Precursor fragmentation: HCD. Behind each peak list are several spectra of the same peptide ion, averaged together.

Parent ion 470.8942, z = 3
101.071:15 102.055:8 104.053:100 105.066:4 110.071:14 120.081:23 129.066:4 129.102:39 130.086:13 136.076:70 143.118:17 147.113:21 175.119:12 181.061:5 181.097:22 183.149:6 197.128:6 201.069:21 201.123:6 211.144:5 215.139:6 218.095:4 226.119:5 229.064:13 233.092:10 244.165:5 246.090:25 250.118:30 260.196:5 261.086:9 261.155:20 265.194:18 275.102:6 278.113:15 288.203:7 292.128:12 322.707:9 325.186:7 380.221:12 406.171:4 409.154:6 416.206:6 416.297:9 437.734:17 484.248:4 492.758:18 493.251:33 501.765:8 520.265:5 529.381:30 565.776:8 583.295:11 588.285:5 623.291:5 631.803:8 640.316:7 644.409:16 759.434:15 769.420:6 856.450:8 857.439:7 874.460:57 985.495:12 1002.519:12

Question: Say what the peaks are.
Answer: [(101.071, "imm. Q"), (104.053, "imm. M"), (129.102, "y1-H2O"), (130.086, "y1-NH3"), (136.076, "imm. Y"), (147.113, "y1"), (218.095, "a2"), (229.064, "b2-NH3"), (246.090, "b2"), (250.118, "int NY-CO"), (260.196, "y2"), (265.194, "y4^2+"), (278.113, "int NY"), (292.128, "int YQ"), (322.707, "y5^2+"), (380.221, "y6^2+"), (406.171, "int NYQ"), (409.154, "b3"), (416.297, "y3"), (437.734, "y7^2+"), (492.758, "y8-H2O^2+"), (493.251, "y8-NH3^2+"), (501.765, "y8^2+"), (529.381, "y4"), (583.295, "y9^2+"), (631.803, "y10-NH3^2+"), (640.316, "y10^2+"), (644.409, "y5"), (759.434, "y6"), (856.450, "y7-H2O"), (857.439, "y7-NH3"), (874.460, "y7"), (985.495, "y8-NH3"), (1002.519, "y8")]

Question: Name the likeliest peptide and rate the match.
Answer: MNYQN(+0.98)DDLRIK - 99%

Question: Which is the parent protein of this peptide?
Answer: Phospho-2-dehydro-3-deoxyheptonate aldolase, Phe-sensitive (aroG, P0AB91), residues 1 to 11.

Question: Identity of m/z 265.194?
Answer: m/z 265.194 is identified as y4^2+, representing the last 4 residues (LRIK), charge 2+.

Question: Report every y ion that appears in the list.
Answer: y1, y2, y3, y4, y5, y6, y7, y8, y9 and y10.

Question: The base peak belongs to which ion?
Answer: Assignment for m/z 104.053: imm. M, i.e. the immonium ion of methionine.